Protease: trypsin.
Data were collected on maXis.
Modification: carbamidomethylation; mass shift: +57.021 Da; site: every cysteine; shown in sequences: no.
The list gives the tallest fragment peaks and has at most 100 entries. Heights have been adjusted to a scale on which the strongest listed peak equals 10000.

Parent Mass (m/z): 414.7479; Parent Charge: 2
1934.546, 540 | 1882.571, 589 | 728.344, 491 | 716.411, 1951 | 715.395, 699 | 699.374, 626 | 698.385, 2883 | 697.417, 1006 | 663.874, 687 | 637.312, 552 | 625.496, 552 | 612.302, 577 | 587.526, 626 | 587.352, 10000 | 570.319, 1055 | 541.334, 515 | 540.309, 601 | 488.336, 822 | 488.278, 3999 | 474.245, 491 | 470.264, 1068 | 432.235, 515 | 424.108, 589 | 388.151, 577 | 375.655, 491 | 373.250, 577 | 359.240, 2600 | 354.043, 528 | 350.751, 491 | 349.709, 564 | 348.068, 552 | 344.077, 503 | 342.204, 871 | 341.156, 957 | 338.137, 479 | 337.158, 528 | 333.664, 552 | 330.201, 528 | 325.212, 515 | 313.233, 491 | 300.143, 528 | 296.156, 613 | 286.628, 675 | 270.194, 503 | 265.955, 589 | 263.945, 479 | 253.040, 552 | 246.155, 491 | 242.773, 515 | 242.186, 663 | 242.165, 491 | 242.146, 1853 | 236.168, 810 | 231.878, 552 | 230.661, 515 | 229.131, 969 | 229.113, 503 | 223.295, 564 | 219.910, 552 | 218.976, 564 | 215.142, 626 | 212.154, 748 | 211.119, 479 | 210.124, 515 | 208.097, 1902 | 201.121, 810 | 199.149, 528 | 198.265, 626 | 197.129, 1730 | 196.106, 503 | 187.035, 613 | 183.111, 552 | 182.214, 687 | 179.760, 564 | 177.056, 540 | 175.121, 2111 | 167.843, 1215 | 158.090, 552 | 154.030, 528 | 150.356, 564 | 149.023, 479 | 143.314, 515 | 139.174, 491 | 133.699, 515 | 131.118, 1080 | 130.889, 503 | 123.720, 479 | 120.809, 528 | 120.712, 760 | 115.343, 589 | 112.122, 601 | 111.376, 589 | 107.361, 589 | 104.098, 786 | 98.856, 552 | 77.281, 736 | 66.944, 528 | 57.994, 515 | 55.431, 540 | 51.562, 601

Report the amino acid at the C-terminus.
Arginine, symbol R.

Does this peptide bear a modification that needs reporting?
No, none to report.

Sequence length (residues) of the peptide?
It has 7 residues.

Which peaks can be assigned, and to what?
175.121 y1 | 246.155 y2 | 359.240 y3 | 488.278 y4 | 587.352 y5 | 242.146 b2 | 470.264 b4 | 158.090 y1-NH3 | 229.131 y2-NH3 | 570.319 y5-NH3 | 698.385 y6-NH3 | 342.204 internal VEI

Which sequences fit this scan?
LQVEIAR
Confidence: probable
Not ruled out: none found

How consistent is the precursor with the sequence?
The computed m/z is 414.7505; the error is therefore -6.3 ppm.

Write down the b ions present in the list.
b2 and b4.